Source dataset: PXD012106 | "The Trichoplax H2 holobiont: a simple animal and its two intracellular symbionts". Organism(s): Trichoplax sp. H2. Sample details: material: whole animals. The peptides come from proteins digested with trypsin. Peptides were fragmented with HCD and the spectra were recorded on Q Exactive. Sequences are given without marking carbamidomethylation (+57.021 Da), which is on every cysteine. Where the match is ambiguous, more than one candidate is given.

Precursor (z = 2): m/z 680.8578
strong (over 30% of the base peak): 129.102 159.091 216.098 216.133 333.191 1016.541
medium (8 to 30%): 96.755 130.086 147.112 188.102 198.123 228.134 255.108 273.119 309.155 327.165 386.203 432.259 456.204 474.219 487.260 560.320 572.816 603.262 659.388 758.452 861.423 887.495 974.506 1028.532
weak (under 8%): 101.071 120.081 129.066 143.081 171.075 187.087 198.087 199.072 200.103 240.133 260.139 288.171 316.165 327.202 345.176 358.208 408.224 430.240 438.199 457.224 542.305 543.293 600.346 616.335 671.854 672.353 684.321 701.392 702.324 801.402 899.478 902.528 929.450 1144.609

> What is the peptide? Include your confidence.
#1 (ac)-SSKEEVVQVWK	0.99

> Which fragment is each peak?
imm(Q) (101.071), y1-H2O (129.102), y1-NH3 (130.086), y1 (147.112), imm(W) (159.091), SK-H2O internal (198.123), b2-H2O (199.072), SK internal (216.133), VQ internal (228.134), y2-NH3 (316.165), b3-H2O (327.165), VVQ internal (327.202), y2 (333.191), b3 (345.176), y3 (432.259), b4-H2O (456.204), b4 (474.219), y4-H2O (542.305), y4-NH3 (543.293), y4 (560.320), y9++ (572.816), b5 (603.262), y10++ (616.335), y5 (659.388), precursor-H2O++ (671.854), precursor-NH3++ (672.353), b6-H2O (684.321), b6 (702.324), y6 (758.452), b7 (801.402), y7 (887.495), b8 (929.450), y8 (1016.541), b9 (1028.532)

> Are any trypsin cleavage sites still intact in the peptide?
1 left uncut: after K3.

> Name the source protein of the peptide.
Phosphoserine phosphatase (TRIADDRAFT_49601, B3RK08, Trichoplax adhaerens), residues 2 to 12.